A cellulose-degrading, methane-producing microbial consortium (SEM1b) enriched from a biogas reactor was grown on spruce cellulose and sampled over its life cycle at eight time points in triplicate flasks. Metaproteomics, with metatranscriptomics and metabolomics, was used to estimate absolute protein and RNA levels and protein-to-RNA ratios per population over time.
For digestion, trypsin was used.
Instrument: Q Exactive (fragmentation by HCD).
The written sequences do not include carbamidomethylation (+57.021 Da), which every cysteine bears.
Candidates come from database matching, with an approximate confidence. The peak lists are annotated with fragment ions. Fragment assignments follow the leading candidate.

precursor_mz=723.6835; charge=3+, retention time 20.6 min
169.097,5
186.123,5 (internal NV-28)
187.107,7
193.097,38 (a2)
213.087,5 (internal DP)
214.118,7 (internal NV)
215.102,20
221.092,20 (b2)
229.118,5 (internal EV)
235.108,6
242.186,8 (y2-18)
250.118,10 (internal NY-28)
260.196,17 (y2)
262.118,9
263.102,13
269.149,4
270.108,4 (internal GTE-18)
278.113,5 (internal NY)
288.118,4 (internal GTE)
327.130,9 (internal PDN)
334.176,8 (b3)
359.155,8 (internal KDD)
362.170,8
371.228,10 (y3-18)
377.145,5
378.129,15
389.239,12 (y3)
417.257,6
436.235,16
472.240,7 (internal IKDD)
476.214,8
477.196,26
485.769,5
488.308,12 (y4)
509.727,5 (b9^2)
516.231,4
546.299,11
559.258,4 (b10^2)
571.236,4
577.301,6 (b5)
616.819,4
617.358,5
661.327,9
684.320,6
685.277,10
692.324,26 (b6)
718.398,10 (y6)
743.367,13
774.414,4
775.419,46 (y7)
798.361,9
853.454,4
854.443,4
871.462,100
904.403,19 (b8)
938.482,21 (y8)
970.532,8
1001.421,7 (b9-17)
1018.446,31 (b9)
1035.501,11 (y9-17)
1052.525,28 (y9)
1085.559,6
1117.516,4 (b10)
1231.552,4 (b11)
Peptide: GYIKDDPDNVNYGTEVELK
P(correct): 0.99
Modifications: none | Molecular formula: C95H145N23O35 | Theoretical neutral mass: 2168.0273 Da | Error: +0.6 ppm | Explained intensity: 54% | Bonds covered: 13 of 18 | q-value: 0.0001 | From protein: Basic membrane protein family protein (COPRO5265_0859, B5Y8V0) | Measured neutral mass: 2168.029 Da | Order taken from the database: G1-Y2, K4-D5, P7-D8, T14-E15, L18-K19